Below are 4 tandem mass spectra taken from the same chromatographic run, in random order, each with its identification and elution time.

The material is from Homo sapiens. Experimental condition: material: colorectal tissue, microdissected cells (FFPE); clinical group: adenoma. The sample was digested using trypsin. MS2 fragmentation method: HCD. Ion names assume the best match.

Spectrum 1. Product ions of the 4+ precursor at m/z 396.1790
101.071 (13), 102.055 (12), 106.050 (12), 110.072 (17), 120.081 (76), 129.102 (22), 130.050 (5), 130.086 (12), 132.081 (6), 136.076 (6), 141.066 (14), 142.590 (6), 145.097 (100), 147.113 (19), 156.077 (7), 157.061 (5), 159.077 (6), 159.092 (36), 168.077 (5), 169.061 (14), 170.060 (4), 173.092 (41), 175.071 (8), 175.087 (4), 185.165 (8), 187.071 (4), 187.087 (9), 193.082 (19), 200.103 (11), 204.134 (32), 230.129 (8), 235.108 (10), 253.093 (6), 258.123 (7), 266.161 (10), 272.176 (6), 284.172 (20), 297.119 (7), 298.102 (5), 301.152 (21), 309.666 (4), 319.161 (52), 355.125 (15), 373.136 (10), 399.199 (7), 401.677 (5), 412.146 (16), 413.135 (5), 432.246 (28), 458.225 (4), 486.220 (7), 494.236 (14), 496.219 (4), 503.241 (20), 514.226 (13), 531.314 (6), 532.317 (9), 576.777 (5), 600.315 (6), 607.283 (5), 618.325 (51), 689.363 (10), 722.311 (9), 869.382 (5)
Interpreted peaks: a1+ = 101.071, immonium E = 102.055, immonium H = 110.072, immonium F = 120.081, y1-H2O+ = 129.102, y1-NH3+ = 130.086, y2++ = 142.590, y1+ = 147.113, b2-H2O+ = 168.077, b2-NH3+ = 169.061, y3++ = 200.103, y2-H2O+ = 266.161, y2+ = 284.172, b3-H2O+ = 297.119, b3-NH3+ = 298.102, y3+ = 399.199, b7-H2O++ = 401.677, b4-H2O+ = 412.146, b4-NH3+ = 413.135, y8-H2O++ = 494.236, y4-H2O+ = 496.219, y8++ = 503.241, y4+ = 514.226, y9++ = 576.777
Candidate: QGEDFSRTFN[Deamidated]DHK 99%
RT: 63.3 min

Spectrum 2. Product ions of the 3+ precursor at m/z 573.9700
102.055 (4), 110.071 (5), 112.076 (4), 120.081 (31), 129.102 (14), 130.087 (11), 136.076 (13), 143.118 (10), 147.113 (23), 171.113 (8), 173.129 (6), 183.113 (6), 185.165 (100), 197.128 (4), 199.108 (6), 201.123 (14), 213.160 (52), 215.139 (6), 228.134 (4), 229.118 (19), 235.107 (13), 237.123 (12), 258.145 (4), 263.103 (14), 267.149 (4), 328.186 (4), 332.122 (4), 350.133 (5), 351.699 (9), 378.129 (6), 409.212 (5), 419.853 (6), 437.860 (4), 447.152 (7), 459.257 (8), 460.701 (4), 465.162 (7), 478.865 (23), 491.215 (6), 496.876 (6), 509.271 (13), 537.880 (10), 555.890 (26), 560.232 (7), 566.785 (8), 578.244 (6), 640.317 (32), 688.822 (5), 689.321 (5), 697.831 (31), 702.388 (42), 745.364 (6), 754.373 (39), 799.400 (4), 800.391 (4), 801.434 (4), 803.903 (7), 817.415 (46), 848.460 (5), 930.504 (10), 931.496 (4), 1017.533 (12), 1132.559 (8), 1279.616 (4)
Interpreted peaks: immonium F = 120.081, y1-H2O+ = 129.102, y1-NH3+ = 130.087, y1+ = 147.113, int. SI-CO = 173.129, int. SI-H2O = 183.113, a2+ = 185.165, int. SI = 201.123, b2+ = 213.160, int. ID = 229.118, int. DF-CO = 235.107, y2-NH3+ = 258.145, int. DF = 263.103, int. VID = 328.186, int. FDS-H2O = 332.122, int. FDS = 350.133, y6++ = 351.699, int. DFD = 378.129, y7++ = 409.212, y4+ = 459.257, int. DFDS = 465.162, int. IDFD = 491.215, y9++ = 509.271, y10++ = 566.785, y11++ = 640.317, y12-H2O++ = 688.822, y12-NH3++ = 689.321, y12++ = 697.831, y6+ = 702.388, y13-H2O++ = 745.364, y13++ = 754.373, y7-H2O+ = 799.400, y7-NH3+ = 800.391, y14++ = 803.903, y7+ = 817.415, y8+ = 930.504, y9+ = 1017.533, y10+ = 1132.559, y11+ = 1279.616
Candidate: IVIDFDSIN[Deamidated]SRPSQK 99%
RT: 126.3 min

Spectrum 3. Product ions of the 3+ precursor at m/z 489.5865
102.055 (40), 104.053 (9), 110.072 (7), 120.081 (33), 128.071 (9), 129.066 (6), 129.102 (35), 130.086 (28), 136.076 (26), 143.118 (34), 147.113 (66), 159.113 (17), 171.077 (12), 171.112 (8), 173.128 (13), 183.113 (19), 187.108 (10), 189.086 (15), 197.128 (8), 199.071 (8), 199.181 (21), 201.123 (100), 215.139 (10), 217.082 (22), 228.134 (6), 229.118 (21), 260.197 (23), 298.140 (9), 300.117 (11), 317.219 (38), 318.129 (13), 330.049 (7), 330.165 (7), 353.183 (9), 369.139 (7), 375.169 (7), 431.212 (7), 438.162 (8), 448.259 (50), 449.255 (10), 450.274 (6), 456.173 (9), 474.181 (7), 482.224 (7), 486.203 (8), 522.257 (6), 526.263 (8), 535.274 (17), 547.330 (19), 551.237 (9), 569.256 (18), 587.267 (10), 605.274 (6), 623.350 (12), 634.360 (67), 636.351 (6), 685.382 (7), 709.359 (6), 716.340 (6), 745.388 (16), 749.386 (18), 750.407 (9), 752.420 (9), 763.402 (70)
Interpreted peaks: immonium E = 102.055, immonium M = 104.053, y1-H2O+ = 129.102, y1-NH3+ = 130.086, int. GI-CO = 143.118, y1+ = 147.113, y3++ = 159.113, int. TS-H2O = 171.077, int. GI = 171.112, a2+ = 173.128, b2-H2O+ = 183.113, int. SV = 187.108, int. TS = 189.086, int. SE-H2O = 199.071, b2+ = 201.123, int. SE = 217.082, int. VE = 229.118, y2+ = 260.197, int. SET-H2O = 300.117, y3+ = 317.219, int. SET = 318.129, b3+ = 330.165, int. SVMG = 375.169, b4+ = 431.212, y4+ = 448.259, y5+ = 547.330, b6-H2O+ = 587.267, b6+ = 605.274, y6+ = 634.360, y7-H2O+ = 745.388, y7+ = 763.402
Candidate: ISETSSVESVMGIK 99%
RT: 125.9 min

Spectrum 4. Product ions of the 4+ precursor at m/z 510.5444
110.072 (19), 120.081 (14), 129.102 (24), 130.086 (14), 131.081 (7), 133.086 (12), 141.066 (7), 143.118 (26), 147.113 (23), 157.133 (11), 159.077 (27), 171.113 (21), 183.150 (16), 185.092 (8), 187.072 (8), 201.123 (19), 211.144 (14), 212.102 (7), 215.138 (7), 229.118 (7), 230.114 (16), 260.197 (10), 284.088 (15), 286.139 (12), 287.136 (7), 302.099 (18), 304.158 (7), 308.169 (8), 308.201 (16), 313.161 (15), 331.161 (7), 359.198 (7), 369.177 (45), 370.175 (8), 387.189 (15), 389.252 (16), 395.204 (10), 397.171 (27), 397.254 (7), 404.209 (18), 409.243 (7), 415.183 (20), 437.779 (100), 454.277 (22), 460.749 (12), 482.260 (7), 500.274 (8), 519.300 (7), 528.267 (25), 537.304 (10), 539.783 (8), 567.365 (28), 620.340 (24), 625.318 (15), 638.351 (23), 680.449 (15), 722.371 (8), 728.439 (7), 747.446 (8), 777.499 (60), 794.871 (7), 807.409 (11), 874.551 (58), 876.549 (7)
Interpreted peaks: immonium H = 110.072, y1-H2O+ = 129.102, y1-NH3+ = 130.086, int. IG-CO = 143.118, y1+ = 147.113, a2+ = 159.077, int. IG = 171.113, int. IP-CO = 183.150, b2+ = 187.072, int. DI-CO = 201.123, int. IP = 211.144, int. TGA-H2O = 212.102, int. LT = 215.138, int. DI = 229.118, int. TGA = 230.114, y2+ = 260.197, b3-H2O+ = 284.088, int. GDI = 286.139, b3+ = 302.099, int. IGH = 308.169, int. TGAT = 331.161, a4+ = 387.189, y7++ = 389.252, b4-H2O+ = 397.171, y3+ = 397.254, int. PPLT = 409.243, b4+ = 415.183, y8++ = 437.779, y4+ = 454.277, a5+ = 500.274, b5+ = 528.267, int. PPLTGA = 537.304, y5+ = 567.365, b6+ = 625.318, y6+ = 680.449, b7+ = 722.371, y15-H2O++ = 747.446, y7+ = 777.499, y8+ = 874.551
Candidate: EGDIIPPLTGATPPLIGHLK 99%
RT: 209.4 min